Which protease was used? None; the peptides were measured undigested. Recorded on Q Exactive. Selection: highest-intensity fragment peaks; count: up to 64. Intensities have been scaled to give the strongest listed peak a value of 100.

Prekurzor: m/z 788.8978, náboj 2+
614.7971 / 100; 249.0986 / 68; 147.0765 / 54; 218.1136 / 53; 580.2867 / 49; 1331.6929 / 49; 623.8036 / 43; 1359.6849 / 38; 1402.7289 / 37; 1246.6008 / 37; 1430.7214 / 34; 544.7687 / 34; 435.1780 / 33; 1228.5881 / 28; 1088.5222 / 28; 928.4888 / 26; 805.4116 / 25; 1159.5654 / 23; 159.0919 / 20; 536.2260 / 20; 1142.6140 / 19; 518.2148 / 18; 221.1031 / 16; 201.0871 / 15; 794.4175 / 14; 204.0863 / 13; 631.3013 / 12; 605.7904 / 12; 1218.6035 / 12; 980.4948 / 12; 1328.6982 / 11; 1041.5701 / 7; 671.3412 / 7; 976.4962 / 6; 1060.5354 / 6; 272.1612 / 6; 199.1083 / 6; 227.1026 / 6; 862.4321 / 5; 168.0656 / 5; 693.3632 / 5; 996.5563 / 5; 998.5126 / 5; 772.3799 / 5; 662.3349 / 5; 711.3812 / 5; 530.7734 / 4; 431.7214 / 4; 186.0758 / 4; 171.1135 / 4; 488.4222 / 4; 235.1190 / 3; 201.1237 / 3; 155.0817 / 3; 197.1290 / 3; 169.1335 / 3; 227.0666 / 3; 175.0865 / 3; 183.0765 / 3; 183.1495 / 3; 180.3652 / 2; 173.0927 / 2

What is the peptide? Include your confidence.
[-17.0265]-QHWTIRGPEASLAQ
Estimated probability: 99%

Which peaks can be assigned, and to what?
y1: 147.08
y2: 218.11
y8: 772.38
y9: 928.49
y10: 1041.57
y11: 1142.61
y12: 1328.70
b2: 249.10
b3: 435.18
b4: 536.23
b6: 805.41
b7: 862.43
b7^2+: 431.72
b9: 1088.52
b9^2+: 544.77
b10: 1159.57
b10^2+: 580.29
b11: 1246.60
b11^2+: 623.80
b12: 1359.68
b13: 1430.72
y2-NH3: 201.09
b4-H2O: 518.21
b5-H2O: 631.30
b11-H2O: 1228.59
b11-H2O^2+: 614.80
b12-H2O^2+: 671.34
a2: 221.10
a9: 1060.54
a11: 1218.60
a12: 1331.69
a13: 1402.73
internal GP: 155.08
internal PE-CO: 199.11
internal SL: 201.12
internal PE: 227.10
internal ASL: 272.16
Imm-W: 159.09